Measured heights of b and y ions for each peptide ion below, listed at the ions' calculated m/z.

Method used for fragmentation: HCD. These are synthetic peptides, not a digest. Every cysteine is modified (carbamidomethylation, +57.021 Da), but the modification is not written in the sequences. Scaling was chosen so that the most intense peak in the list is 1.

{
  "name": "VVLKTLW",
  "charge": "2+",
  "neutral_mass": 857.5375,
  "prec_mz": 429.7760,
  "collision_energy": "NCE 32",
  "mz": [660.408,205.097,199.144,547.324,318.181,759.476,419.229,541.371,312.228,654.455,440.323],
  "intensity": [1.00,0.69,0.64,0.54,0.20,0.17,0.13,0.08,0.03,0.03,0.02],
  "annotation": ["y5","y1","b2","y4","y2","y6","y3","b5","b3","b6","b4"]
}

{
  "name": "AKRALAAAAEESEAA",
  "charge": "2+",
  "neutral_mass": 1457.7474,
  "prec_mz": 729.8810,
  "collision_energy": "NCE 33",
  "mz": [541.801,953.553,649.839,824.510,477.280,585.317,753.473,1082.595,685.357,682.436,412.759,611.399,161.092,1169.627,377.240,1298.670,540.362,290.135,356.240,377.167,506.209],
  "intensity": [1.00,0.87,0.83,0.83,0.71,0.71,0.70,0.66,0.60,0.53,0.39,0.34,0.31,0.27,0.25,0.25,0.18,0.10,0.08,0.07,0.06],
  "annotation": ["b11^2","b10","b13^2","b9","b10^2","b12^2","b8","b11","b14^2","b7","b9^2","b6","y2","b12","b8^2","b13","b5","y3","b3","y4","y5"]
}

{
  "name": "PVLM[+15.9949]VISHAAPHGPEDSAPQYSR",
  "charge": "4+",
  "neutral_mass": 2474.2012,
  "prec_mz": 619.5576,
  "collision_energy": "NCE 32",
  "mz": [650.326,325.666,197.128,760.367,808.395,903.911,425.214,553.273,721.363,793.390,923.422,556.612,585.623,556.316,518.286,720.829,791.866,722.673,575.262,960.453,1206.539,457.248,603.773,860.395,877.930,913.449,175.119,635.342,672.302,834.414,1009.988,1035.566,1149.517,310.213,447.249,482.768,573.933,756.347,1052.464,673.661,262.151,602.943,609.302,663.853,1440.650,442.904,964.528,423.897,1083.505],
  "intensity": [1.00,0.66,0.33,0.27,0.20,0.19,0.18,0.16,0.16,0.15,0.15,0.14,0.14,0.13,0.12,0.12,0.12,0.11,0.10,0.10,0.10,0.09,0.09,0.09,0.09,0.09,0.07,0.07,0.07,0.07,0.07,0.07,0.07,0.06,0.06,0.06,0.06,0.06,0.06,0.05,0.04,0.04,0.04,0.04,0.04,0.03,0.03,0.02,0.02],
  "annotation": ["y5","y5^2","b2","y21^3","y7","y17^2","y3","y4","y6","y22^3","y8","b16^3","b17^3","b5","b10^2","y13^2","y15^2","y20^3","y10^2","y18^2","y11","b4","y11^2","y16^2","b17^2","b18^2","y1","b12^2","y12^2","b16^2","y19^2","b10","y10","b3","b8^2","b9^2","y16^3","y14^2","y9","y19^3","y2","y17^3","b18^3","b13^2","y13","b13^3","b9","b12^3","y20^2"]
}

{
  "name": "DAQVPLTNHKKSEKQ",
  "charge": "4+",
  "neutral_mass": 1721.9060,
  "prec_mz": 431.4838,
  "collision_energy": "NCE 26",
  "mz": [437.246,655.365,550.296,470.268,187.071,606.838,315.130,147.076,414.198,499.773,275.171,442.751,491.246,511.251,619.341,374.222,512.955,704.899],
  "intensity": [1.00,0.63,0.20,0.18,0.15,0.13,0.09,0.07,0.04,0.03,0.02,0.02,0.02,0.02,0.02,0.01,0.01,0.01],
  "annotation": ["y11^3","y11^2","y9^2","y12^3","b2","y10^2","b3","y1","b4","y8^2","y2","y7^2","y4","b5","y5","y6^2","y13^3","y12^2"]
}

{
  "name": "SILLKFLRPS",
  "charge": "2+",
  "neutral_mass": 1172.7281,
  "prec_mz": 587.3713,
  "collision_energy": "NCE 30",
  "mz": [619.356,314.207,747.451,201.123,487.313,860.535,973.619,486.324,472.288,374.229,203.103,430.771,359.204,427.292,543.855,971.640,702.455],
  "intensity": [1.00,0.99,0.99,0.78,0.69,0.52,0.36,0.29,0.24,0.23,0.21,0.19,0.15,0.14,0.10,0.10,0.08],
  "annotation": ["y5","b3","y6","b2","y8^2","y7","y8","b8^2","y4","y6^2","y2","y7^2","y3","b4","y9^2","b8","b6"]
}

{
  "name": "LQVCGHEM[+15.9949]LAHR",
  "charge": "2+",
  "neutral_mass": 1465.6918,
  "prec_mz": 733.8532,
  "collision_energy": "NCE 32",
  "mz": [242.150,613.282,175.119,1126.488,563.748,966.457,1225.557,341.218,383.215,312.178,772.377,677.311,643.334,695.329,496.299,909.436,483.732,824.372,455.222,971.407,1155.529,1292.587,1084.491],
  "intensity": [1.00,0.38,0.30,0.29,0.28,0.25,0.24,0.19,0.18,0.17,0.14,0.12,0.09,0.09,0.08,0.08,0.07,0.07,0.05,0.05,0.04,0.03,0.02],
  "annotation": ["b2","y10^2","y1","y9","y9^2","y8","y10","b3","y3","y2","y6","y11^2","y5","b6","y4","y7","y8^2","b7","y7^2","b8","b10","b11","b9"]
}

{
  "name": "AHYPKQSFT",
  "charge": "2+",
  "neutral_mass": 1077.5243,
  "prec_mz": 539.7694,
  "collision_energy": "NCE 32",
  "mz": [209.103,372.167,707.372,870.436,504.251,610.320,120.066,267.134,480.240,406.706,482.225,725.373,812.405,435.721,597.314,959.473],
  "intensity": [1.00,0.53,0.42,0.35,0.09,0.07,0.06,0.05,0.05,0.04,0.03,0.03,0.03,0.02,0.02,0.02],
  "annotation": ["b2","b3","y6","y7","y8^2","y5","y1","y2","b8^2","b7^2","y4","b6","b7","y7^2","b5","b8"]
}